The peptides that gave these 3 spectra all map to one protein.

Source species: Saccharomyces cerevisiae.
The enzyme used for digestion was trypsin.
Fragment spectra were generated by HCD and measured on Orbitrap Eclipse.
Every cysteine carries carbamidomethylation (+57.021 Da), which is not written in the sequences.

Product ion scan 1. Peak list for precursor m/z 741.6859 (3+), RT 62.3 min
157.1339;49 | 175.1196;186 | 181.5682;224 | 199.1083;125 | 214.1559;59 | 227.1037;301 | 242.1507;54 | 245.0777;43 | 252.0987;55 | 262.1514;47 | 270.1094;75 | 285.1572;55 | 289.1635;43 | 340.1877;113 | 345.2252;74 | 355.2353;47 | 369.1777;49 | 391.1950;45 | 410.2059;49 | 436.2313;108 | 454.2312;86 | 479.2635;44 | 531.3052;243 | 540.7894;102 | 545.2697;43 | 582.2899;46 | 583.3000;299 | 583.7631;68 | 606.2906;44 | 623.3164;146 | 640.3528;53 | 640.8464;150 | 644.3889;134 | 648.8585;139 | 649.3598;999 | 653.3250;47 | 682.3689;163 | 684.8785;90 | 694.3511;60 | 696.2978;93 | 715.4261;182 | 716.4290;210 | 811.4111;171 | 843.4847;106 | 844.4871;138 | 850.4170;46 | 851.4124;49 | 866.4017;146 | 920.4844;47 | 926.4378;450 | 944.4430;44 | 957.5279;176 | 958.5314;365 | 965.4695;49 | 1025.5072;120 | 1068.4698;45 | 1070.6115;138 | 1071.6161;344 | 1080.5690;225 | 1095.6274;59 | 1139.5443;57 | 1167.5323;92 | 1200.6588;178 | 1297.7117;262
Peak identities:
y1: 175.1196
y2: 289.1635
y3: 436.2313
y4: 583.3000
y5: 682.3689
y6: 811.4111
y7: 926.4378
y8: 1025.5072
y9: 1139.5443
b5: 410.2059
b7: 623.3164
b8: 694.3511
b7-NH3: 606.2906
int. ANV: 285.1572
int. PPANV: 479.2635
Sequence: SGPPANVASSDTNVDEVFFNR
Match probability: 0.99

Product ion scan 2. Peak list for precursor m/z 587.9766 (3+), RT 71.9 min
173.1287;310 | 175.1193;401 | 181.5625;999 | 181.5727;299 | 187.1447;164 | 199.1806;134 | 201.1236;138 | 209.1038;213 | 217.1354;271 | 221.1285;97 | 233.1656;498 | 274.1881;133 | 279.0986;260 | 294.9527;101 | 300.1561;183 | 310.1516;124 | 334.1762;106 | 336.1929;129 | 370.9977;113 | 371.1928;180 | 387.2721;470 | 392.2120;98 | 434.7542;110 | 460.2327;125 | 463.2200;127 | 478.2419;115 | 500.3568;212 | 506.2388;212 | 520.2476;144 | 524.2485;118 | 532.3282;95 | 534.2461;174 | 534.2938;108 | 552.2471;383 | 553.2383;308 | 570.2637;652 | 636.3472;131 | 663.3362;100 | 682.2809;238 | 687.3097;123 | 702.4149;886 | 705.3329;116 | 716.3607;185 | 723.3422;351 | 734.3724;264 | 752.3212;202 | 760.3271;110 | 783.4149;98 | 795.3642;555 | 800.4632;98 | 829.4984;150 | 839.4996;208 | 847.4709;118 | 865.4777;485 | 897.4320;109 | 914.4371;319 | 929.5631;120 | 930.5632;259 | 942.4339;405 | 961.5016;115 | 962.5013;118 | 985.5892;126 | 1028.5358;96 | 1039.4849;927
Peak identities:
y1: 175.1193
y2: 274.1881
y3: 387.2721
y4: 500.3568
y6: 702.4149
y7: 865.4777
y8: 1028.5358
b2: 201.1236
b4: 534.2938
b5: 663.3362
b6: 734.3724
b7: 897.4320
y7-H2O: 847.4709
b6-H2O: 716.3607
a2: 173.1287
a3: 336.1929
int. K[Acetyl]EA: 371.1928
int. YK[Acetyl]E: 463.2200
Sequence: SLYK[Acetyl]EAYYDSLIVR
Match probability: 0.99

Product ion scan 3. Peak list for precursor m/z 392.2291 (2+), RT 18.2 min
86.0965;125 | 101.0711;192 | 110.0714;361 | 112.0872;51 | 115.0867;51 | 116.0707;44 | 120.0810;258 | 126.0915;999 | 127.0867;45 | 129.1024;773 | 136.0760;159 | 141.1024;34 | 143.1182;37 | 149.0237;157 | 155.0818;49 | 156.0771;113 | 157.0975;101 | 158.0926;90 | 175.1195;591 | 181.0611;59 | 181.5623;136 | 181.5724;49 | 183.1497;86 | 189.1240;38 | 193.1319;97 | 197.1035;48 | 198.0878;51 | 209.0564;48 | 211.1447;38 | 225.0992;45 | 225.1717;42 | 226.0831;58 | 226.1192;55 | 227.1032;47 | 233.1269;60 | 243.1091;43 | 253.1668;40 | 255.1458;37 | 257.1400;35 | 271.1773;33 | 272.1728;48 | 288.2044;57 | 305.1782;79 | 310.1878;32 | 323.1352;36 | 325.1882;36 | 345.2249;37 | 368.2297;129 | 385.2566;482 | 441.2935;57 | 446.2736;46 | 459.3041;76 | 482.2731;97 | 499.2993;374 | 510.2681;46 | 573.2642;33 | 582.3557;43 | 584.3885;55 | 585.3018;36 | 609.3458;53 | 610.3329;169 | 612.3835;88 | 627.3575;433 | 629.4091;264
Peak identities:
y1: 175.1195
y2: 288.2044
y3: 385.2566
y4: 499.2993
y5: 627.3575
b2: 157.0975
y1-NH3: 158.0926
y2-NH3: 271.1773
y3-NH3: 368.2297
y4-NH3: 482.2731
y5-NH3: 610.3329
a2: 129.1024
int. PI-CO: 183.1497
int. PI: 211.1447
int. QN: 243.1091
int. NPI: 325.1882
immonium L/I: 86.0965
immonium Q: 101.0711
immonium R-NH3: 112.0872
Sequence: GVQNPIR
Match probability: 0.99

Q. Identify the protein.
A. Vacuolar protein sorting-associated protein 35 (VPS35, P34110).

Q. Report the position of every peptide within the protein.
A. GVQNPIR (130-136), SGPPANVASSDTNVDEVFFNR (498-518), SLYKEAYYDSLIVR (706-719).

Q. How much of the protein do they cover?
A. A total of 42 of 944 residues (4%).